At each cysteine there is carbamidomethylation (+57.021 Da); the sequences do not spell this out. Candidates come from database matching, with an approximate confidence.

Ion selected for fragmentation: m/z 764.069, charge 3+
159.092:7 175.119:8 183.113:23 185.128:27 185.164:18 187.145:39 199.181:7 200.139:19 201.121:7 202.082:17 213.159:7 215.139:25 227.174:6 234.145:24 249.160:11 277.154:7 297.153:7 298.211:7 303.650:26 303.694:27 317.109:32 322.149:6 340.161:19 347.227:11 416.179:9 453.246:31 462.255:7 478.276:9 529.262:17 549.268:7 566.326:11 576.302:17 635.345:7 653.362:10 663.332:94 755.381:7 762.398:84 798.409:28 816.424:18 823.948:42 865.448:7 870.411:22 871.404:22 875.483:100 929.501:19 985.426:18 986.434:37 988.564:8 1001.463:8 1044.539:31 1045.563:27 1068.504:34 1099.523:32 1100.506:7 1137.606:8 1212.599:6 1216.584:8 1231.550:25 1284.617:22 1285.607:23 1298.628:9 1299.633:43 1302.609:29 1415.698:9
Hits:
  TTHLLSYLDNSGILVSNDISK - near certain
Mods: none
Chemical formula: C100H164N26O35
Matched intensity: 56%
Bond coverage: 15 of 20
Source protein: SAM-dependent MTase RsmB/NOP-type domain-containing protein (SMU_1139c, Q8DU19)
Position in protein: 106-126
Precursor neutral mass: 2289.185 Da
Stretches of unproven order: T1-H3, N10-G12, S20-K21
Peak labels: 183.113 (int(LS-H2O)) | 185.164 (int(LV-CO)) | 199.181 (int(LL-CO)) | 201.121 (int(LS)) | 202.082 (int(NS)) | 213.159 (int(LV)) | 227.174 (int(LL)) | 234.145 (y2+) | 249.160 (int(YL-CO)) | 277.154 (int(YL)) | 317.109 (int(DNS)) | 322.149 (b3-H2O+) | 340.161 (b3+) | 347.227 (y3+) | 416.179 (int(VSND)) | 453.246 (b4+) | 462.255 (y4+) | 566.326 (b5+) | 576.302 (y5+) | 635.345 (b6-H2O+) | 653.362 (b6+) | 663.332 (y6+) | 762.398 (y7+) | 798.409 (b7-H2O+) | 816.424 (b7+) | 875.483 (y8+) | 929.501 (b8+) | 988.564 (y9+) | 1044.539 (b9+) | 1284.617 (b12-H2O+) | 1285.607 (b12-NH3+) | 1302.609 (b12+) | 1415.698 (b13+)

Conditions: This sample is of Streptococcus mutans serotype C origin. Sample details: material: cytoplasmic membrane; medium: Terleckyj defined medium; genotype: wild type. Enzymatic digestion was performed using trypsin. The instrument in this experiment was Q Exactive HF.